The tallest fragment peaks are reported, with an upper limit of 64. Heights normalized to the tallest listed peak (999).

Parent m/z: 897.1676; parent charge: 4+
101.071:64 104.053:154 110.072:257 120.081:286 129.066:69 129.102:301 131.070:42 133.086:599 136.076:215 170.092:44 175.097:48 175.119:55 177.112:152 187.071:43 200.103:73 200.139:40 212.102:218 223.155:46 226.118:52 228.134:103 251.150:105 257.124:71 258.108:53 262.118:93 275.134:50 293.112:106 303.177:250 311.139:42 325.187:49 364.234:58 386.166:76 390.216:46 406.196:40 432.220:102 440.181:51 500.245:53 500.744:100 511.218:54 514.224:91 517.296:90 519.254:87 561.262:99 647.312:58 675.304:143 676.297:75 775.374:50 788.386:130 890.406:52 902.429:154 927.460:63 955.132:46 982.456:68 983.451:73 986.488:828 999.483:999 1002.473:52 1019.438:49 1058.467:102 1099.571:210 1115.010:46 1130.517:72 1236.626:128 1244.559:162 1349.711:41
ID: ADAQQN(+0.98)KFN(+0.98)KDQQSAFYEILNMPNLNEEQR (0.70) or another sequence or form (0.30)
Ions assigned:
- imm(Q), 101.07
- imm(M), 104.05
- imm(F), 120.08
- imm(Y), 136.08
- y(1), 175.12
- b(2), 187.07
- int AQ, 200.10
- int LN-CO, 200.14
- int PN, 212.10
- int LN, 228.13
- int QQ, 257.12
- b(3), 258.11
- int YE, 293.11
- y(2), 303.18
- int FY, 311.14
- int PNL, 325.19
- b(4), 386.17
- int YEI, 406.20
- y(3), 432.22
- int FYE, 440.18
- y(8)++, 500.25
- int AFYE, 511.22
- b(5), 514.22
- int QN(+0.98)KF, 519.25
- y(4), 561.26
- y(5), 675.30
- y(6), 788.39
- y(7), 902.43
- y(8)-NH3, 982.46
- y(8)-NH3 isotope, 983.45
- y(8), 999.48
- b(9), 1019.44
- b(18)++, 1058.47
- b(19)++, 1115.01
- y(9), 1130.52
- y(10), 1244.56

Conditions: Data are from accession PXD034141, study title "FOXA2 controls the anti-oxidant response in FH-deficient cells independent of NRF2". The specimen is from Mus musculus. Digestion enzyme: trypsin. Peptides were fragmented with HCD and the spectra were recorded on Q Exactive HF.